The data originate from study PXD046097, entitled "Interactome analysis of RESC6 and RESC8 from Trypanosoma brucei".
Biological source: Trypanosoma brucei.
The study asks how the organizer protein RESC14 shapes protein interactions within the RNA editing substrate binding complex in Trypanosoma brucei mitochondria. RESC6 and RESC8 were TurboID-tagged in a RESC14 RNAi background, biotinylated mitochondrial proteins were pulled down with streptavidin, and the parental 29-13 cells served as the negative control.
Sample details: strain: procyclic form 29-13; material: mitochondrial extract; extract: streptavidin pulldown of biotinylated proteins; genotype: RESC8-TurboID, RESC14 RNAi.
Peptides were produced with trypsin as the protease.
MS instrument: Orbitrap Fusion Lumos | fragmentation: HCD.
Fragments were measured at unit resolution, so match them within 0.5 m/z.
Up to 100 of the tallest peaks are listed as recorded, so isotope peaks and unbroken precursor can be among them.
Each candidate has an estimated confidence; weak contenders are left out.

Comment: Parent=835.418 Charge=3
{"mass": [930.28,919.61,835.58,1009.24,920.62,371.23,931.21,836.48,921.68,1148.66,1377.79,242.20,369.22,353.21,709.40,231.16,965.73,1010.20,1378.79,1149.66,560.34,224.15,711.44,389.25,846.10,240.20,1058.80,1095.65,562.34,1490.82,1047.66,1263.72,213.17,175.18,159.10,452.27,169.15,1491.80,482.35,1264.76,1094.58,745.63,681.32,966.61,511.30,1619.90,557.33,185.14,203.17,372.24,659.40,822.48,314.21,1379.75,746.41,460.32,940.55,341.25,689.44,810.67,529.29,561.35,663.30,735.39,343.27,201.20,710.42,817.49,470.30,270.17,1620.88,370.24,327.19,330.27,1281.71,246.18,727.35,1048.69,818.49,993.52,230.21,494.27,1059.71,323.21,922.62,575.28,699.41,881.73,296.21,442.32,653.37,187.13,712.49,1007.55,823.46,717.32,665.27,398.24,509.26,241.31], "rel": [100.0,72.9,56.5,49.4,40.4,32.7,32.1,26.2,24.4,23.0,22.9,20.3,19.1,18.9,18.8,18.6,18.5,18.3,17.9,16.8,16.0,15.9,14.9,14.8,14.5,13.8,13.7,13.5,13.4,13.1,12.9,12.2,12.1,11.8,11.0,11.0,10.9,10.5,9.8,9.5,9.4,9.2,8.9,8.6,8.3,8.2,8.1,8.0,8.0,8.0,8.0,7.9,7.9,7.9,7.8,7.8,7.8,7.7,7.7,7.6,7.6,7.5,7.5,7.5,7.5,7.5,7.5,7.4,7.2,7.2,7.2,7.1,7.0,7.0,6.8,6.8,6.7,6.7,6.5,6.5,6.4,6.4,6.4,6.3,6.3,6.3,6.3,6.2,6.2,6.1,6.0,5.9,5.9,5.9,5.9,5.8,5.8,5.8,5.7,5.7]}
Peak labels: 175.18 (y1 +R), 562.34 (y5), 709.40 (y6 +F), 822.48 (y7 +I), 919.61 (y8 +P), 1047.66 (y9 +K), 1148.66 (y10 +T), 1263.72 (y11 +D), 1377.79 (y12 +N), 689.44 (y12^2), 1490.82 (y13 +L), 1619.90 (y14 +E), 846.10 (y15^2 +A), 881.73 (y16^2 +A), 930.28 (y17^2 +P), 965.73 (y18^2 +A), 1009.24 (y19^2 +S), 1058.80 (y20^2 +V), 159.10 (b2 +GT), 389.25 (b4 +TE), 575.28 (b6 +VS), 242.20 (b3-H2O), 371.23 (b4-H2O), 470.30 (b5-H2O), 557.33 (b6-H2O), 372.24 (b4-H2O isotope), 710.42 (y6 isotope), 920.62 (y8 isotope), 1149.66 (y10 isotope), 1264.76 (y11 isotope), 1378.79 (y12 isotope), 1491.80 (y13 isotope), 1620.88 (y14 isotope)
Candidate sequences:
#1 GTTEVSAPAAELNDTKPIFGNSER (99%)
Modified residues: none
Elemental formula: C106H170N30O40
Matched intensity: 49%
Bonds covered: 18 of 23
Measured neutral mass: 2503.232 Da